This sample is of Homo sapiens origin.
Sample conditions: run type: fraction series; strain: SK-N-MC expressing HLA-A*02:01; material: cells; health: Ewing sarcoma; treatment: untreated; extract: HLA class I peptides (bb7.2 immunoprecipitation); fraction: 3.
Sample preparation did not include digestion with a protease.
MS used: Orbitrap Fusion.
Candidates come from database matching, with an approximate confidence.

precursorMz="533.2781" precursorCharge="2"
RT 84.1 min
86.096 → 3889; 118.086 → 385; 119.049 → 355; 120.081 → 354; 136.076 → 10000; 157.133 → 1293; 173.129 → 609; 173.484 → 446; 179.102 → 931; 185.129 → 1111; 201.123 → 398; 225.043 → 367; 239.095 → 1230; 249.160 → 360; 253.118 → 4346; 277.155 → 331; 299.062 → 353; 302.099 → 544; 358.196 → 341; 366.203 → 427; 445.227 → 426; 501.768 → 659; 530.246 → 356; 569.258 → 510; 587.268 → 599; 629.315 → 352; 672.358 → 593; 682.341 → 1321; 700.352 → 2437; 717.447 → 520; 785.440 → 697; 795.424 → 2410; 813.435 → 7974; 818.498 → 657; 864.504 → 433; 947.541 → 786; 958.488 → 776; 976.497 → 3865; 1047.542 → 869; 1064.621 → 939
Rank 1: ALTDEGLLYA, near certain
PTMs: none | Molecular formula: C48H76N10O17 | Intensity explained: 79% | From protein: RCC1 and BTB domain-containing protein 1 (RCBTB1, Q8NDN9) | Residues: 247-256 | Stretches of unproven order: A1-L2, T3-E5
Ion assignments: y2 (253.118), y3 (366.203), b2 (185.129), b5 (530.246), b6 (587.268), b7 (700.352), b8 (813.435), b9 (976.497), b6-H2O (569.258), b7-H2O (682.341), b8-H2O (795.424), b9-H2O (958.488), a2 (157.133), a7 (672.358), a8 (785.440), int LY-CO (249.160), int LY (277.155), int DEG (302.099), immonium L/I (86.096), immonium Y (136.076)